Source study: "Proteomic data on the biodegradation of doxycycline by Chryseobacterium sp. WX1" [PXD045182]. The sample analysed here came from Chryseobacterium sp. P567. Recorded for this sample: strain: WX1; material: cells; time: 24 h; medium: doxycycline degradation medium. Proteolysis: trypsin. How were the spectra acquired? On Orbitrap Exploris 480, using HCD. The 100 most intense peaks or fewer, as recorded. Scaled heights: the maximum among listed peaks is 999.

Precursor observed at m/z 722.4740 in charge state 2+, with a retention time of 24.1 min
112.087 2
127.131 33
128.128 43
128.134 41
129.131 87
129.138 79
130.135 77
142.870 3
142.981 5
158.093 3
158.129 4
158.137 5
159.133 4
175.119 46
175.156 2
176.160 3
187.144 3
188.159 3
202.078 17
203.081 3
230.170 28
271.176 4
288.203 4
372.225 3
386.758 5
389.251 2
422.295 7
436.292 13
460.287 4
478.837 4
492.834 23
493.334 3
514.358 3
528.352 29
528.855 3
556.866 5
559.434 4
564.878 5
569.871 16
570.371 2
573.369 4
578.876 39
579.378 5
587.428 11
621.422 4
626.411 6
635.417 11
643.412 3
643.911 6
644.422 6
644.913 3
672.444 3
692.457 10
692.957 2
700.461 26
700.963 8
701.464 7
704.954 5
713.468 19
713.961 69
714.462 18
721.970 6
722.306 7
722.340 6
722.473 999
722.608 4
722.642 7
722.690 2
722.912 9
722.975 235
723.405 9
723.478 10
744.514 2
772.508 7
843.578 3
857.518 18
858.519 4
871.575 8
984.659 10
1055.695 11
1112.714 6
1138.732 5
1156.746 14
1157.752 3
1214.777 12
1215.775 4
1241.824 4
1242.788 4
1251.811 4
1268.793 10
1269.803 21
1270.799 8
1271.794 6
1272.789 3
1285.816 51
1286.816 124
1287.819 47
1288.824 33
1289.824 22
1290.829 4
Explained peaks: 722.473 -> precursor^2, 129.131 -> reporter ion, 129.138 -> reporter ion, 130.135 -> reporter ion, 713.961 -> precursor-NH3^2, 175.119 -> y1, 128.128 -> reporter ion, 128.134 -> reporter ion, 578.876 -> b7^2, 127.131 -> reporter ion, 528.352 -> b6^2, 230.170 -> tag ion, 492.834 -> b5^2, 713.468 -> precursor-H2O^2, 714.462 -> precursor-NH3^2+i, 857.518 -> y8, 569.871 -> b7-H2O^2, 1156.746 -> b7, 436.292 -> b4^2, 587.428 -> b1, 1055.695 -> b6, 635.417 -> b8^2, 984.659 -> b5, 871.575 -> b4, 772.508 -> b3, 626.411 -> b8-H2O^2, 579.378 -> b7^2+i, 1138.732 -> b7-H2O, 288.203 -> y2, 573.369 -> y5, 271.176 -> y2-NH3, 1251.811 -> b8-H2O, 559.434 -> a1, 858.519 -> y8+i, 460.287 -> y4, 528.855 -> b6^2+i, 158.093 -> y1-NH3, 493.334 -> b5^2+i, 843.578 -> a4, 672.444 -> y6, 1157.752 -> b7+i, 372.225 -> y3-NH3, 744.514 -> a3, 570.371 -> b7-H2O^2+i, 112.087 -> Imm-R-NH3, 389.251 -> y3
Proposed peptide: (tmt)-K(tmt)GQVLATIR (0.99)
Modified residues: a TMT 6/10/11-plex tag on the N-terminus and a TMT 6/10/11-plex tag on K1
Calculated monoisotopic mass: 1442.9339 Da
Mass error: -0.3 ppm
Matched intensity: 69%
Bonds covered: 7 of 8